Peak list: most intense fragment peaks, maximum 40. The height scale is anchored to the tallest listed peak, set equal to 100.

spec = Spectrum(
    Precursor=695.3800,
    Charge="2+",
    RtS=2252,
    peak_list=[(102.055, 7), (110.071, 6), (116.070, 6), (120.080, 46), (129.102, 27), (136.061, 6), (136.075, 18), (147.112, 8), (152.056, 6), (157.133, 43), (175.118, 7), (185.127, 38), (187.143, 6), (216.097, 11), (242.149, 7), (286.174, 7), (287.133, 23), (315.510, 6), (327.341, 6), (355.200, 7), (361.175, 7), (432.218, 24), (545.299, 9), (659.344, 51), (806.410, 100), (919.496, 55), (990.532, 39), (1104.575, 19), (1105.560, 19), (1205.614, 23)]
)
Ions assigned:
y1+: 175.118
y3+: 432.218
y4+: 545.299
y5+: 659.344
y6+: 806.410
y7+: 919.496
y8+: 990.532
y9+: 1104.575
y10+: 1205.614
b2+: 185.127
b3+: 286.174
y2-NH3+: 287.133
a2+: 157.133
internal TN: 216.097
internal LQ: 242.149
immonium E: 102.055
immonium F: 120.080
Matches:
  ALTNALFNLQER: 0.99
Modified residues: none
Formula: C61H100N18O19
Neutral mass: 1388.745 Da

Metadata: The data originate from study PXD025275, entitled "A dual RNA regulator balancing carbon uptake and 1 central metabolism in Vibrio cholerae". This one is from Vibrio cholerae O1 biovar El Tor str. N16961. Recorded for this sample: material: cell lysate immunoprecipitate; genotype: wild type with SPA-tagged vcdP over-expression plasmid; treatment: anti-FLAG pull-down; medium: LB; time: mid-log phase. Enzymatic digestion was performed using trypsin. Spectra were recorded on Q Exactive Plus using HCD fragmentation.